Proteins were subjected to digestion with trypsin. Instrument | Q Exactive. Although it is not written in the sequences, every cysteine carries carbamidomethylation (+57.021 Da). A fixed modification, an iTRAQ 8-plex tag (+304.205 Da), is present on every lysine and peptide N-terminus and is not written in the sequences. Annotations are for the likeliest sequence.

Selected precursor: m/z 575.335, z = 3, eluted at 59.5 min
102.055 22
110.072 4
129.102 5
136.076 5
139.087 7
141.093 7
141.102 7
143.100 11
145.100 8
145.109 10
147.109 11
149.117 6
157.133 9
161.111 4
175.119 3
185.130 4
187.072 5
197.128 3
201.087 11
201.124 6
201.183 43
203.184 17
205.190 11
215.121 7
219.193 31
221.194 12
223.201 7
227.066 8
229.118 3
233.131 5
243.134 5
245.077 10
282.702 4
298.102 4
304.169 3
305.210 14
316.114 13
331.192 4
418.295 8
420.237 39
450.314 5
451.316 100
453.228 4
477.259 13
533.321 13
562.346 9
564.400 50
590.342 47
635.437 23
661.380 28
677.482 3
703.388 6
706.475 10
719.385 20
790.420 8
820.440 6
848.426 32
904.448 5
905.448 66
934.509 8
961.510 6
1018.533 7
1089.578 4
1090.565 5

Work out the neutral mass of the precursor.
The m/z less the proton mass (1.00728), all multiplied by 3, is 1722.983 Da.

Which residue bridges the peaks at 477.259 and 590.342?
Peak-to-peak difference 113.083; matches leucine or isoleucine (L/I), residue mass 113.084.

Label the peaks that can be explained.
y1 +K (451.32), y2 +L (564.40), y2++ (282.70), y3 +A (635.44), y4 +A (706.48), b1 +D (420.24), b2 +G (477.26), b3 +L (590.34), b4 +A (661.38), b5 +E (790.42), b6 +D (905.45), b7 +L (1018.53), b8 +A (1089.58), a3 (562.35), internal AE (201.09), internal DL-CO (201.12), internal ED-H2O (227.07), internal DL (229.12), internal ED (245.08), internal AED-H2O (298.10), internal AED (316.11), imm E (102.06), cleaved tag (305.21)

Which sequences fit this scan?
  DGLAEDLAALK 99%

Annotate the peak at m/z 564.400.
Ion: y2. m/z: 564.400. Corresponds to the last 2 residues (LK), charge 1+.

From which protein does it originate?
Peripherin (PRPH, P41219), residues 170 to 180.